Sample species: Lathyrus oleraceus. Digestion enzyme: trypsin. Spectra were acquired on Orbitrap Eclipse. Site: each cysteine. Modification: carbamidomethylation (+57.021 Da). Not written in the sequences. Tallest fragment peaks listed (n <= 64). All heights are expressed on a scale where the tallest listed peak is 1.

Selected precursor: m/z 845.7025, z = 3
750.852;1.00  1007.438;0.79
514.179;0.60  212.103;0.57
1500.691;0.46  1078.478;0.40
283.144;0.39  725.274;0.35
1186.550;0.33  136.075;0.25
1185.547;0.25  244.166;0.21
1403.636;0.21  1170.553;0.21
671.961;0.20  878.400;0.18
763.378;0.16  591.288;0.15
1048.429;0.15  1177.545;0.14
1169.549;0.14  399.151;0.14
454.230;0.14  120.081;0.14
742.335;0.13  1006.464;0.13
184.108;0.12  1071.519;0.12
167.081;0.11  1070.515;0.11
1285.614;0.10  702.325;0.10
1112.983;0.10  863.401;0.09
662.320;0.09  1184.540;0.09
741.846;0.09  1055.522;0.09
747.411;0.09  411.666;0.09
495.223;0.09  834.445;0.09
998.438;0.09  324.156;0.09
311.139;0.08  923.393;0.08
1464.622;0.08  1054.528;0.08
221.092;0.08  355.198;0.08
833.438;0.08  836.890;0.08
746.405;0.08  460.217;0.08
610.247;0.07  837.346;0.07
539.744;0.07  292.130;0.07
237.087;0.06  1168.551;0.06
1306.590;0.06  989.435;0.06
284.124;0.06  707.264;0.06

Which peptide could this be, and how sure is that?
FYPNPADDDPPEVAEDTAHGYSK
Chance of being right: 0.99

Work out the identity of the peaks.
750.852: y14++ | 1007.438: y9 | 514.179: int PADDD | 212.103: int PN | 1500.691: y14 | 1078.478: y10 | 283.144: a2 | 136.075: imm Y | 1403.636: y13 | 878.400: y8 | 763.378: y7 | 591.288: y5 | 1177.545: y11 | 399.151: int PADD | 454.230: y4 | 120.081: imm F | 742.335: y14-NH3++ | 184.108: int PN-CO | 702.325: y13++ | 1112.983: y21++ | 662.320: y6 | 741.846: y14-H2O++ | 495.223: y9-H2O++ | 998.438: y19-H2O++ | 324.156: int PPE | 311.139: b2 | 923.393: y17++ | 221.092: int GY | 610.247: int PNPADD | 539.744: y10++ | 1306.590: y12 | 989.435: y9-H2O | 284.124: int PAD

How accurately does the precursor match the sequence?
The error is -0.7 ppm relative to the theoretical m/z of 845.7031.